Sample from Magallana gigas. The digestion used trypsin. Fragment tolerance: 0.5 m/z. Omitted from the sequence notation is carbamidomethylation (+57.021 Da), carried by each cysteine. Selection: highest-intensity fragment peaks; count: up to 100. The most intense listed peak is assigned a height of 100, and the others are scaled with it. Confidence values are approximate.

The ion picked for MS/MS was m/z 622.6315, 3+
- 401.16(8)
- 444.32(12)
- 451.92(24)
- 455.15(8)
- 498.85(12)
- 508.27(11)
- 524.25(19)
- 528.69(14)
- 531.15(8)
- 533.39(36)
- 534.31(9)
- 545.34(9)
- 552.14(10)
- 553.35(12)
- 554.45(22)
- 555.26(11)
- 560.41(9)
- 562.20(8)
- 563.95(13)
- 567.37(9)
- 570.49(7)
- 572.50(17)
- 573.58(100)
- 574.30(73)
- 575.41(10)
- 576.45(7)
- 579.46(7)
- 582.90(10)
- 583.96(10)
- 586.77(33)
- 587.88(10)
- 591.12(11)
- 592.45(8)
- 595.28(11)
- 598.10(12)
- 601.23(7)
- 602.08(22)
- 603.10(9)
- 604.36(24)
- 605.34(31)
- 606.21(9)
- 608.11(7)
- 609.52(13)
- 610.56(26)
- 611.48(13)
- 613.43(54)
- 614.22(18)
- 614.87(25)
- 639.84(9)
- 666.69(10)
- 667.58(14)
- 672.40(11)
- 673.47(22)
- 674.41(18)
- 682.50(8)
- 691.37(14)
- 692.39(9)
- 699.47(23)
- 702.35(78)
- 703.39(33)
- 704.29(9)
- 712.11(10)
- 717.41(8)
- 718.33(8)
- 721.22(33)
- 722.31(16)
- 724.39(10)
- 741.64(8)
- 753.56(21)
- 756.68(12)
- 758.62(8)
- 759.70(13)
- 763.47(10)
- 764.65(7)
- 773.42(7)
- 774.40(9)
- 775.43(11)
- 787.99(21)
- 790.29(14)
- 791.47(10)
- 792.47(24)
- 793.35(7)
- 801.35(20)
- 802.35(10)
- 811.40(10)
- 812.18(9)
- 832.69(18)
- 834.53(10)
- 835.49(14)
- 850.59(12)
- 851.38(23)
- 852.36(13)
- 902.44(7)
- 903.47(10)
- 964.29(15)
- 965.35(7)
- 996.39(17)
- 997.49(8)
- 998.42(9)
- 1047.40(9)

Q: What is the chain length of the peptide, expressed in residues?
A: 16 residues in total.

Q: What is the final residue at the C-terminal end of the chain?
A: Lysine, written K.

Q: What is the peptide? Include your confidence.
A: WAEDGYEITVEEPTVK [99%]

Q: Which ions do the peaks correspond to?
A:
ion	m/z
y7^2	401.16
y4	444.32
y8^2	451.92
y9^2	508.27
b9^2	533.39
b10^2	582.90
y6	702.35
y6 M+1	703.39
b12^2	712.11
y7	801.35
y7 M+1	802.35
b7	851.38
b7 M+1	852.36
y8	902.44
b8	964.29
b8 M+1	965.35

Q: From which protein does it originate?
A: Rhodanese domain-containing protein (A0A8W8I9F3), residues 150 to 165; number of other genes with the same peptide: 1.